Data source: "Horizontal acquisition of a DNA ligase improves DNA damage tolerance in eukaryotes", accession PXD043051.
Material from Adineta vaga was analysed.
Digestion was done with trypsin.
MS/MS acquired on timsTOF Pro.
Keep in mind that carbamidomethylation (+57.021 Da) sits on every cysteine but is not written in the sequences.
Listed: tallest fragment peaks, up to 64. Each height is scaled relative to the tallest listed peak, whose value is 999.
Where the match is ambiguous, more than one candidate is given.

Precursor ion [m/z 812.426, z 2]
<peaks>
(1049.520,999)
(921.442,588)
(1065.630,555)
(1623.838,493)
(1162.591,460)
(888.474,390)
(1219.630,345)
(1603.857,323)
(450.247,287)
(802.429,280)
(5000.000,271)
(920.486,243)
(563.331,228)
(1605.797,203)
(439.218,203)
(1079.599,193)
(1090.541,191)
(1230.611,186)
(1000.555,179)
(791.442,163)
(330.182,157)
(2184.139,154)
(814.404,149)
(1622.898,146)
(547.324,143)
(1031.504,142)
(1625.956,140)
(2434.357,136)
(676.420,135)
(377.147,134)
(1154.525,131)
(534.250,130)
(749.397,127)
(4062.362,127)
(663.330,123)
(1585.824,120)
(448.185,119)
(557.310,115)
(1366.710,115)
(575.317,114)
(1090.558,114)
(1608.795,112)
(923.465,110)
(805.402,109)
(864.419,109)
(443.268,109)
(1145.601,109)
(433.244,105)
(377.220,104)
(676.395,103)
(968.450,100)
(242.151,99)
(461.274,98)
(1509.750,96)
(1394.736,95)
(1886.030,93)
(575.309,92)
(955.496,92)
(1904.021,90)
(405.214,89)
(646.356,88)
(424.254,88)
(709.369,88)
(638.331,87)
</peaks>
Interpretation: IGSFGIEEDLLFQR
Certainty: 99%
Other possibilities: none
Modifications: none | Chemical formula: C74H114N18O23 | Cleavages seen: 9 of 13 | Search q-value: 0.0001 | Observed mass: 1622.837 Da
Marked peaks:
450.247 → y3
563.331 → y4
676.420 → y5
791.442 → y6
920.486 → y7
1049.520 → y8
1162.591 → y9
1219.630 → y10
1366.710 → y11
405.214 → b4
575.317 → b6
1031.504 → y8-18
1145.601 → y9-17
557.310 → b6-18
377.220 → a4
547.324 → a6
1623.838 → prec